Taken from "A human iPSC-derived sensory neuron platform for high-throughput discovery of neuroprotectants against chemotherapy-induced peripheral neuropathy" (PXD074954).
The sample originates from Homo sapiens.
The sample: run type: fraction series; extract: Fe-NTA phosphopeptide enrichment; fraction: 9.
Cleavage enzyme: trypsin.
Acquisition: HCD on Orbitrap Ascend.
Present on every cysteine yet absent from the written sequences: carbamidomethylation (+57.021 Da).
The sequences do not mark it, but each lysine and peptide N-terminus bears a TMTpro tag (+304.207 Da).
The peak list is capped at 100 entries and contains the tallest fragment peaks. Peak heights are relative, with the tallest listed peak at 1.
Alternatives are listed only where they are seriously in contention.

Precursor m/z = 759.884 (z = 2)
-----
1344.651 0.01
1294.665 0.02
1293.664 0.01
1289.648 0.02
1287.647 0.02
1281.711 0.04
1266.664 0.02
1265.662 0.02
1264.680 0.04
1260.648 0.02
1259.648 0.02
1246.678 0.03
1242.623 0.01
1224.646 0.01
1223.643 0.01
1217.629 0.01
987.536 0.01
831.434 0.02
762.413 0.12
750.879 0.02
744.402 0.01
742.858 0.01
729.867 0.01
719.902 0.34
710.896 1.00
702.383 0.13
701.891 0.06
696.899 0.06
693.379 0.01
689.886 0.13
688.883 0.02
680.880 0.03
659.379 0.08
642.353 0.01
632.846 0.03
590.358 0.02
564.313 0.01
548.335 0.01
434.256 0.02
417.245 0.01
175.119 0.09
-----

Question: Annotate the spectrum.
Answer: 175.12 = y1 | 417.25 = y3 | 434.26 = b1 | 564.31 = y4 | 590.36 = b2 | 659.38 = b3-H3PO4 | 710.90 = prec-H3PO4(2+) | 744.40 = y6-H2O | 750.88 = prec-H2O(2+) | 762.41 = y6 | 831.43 = y7-H3PO4 | 987.54 = y8-H3PO4 | 1246.68 = b8-H3PO4 | 1344.65 = b8

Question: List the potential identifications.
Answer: {"ERS[+79.9663]PTFLER": "99%"}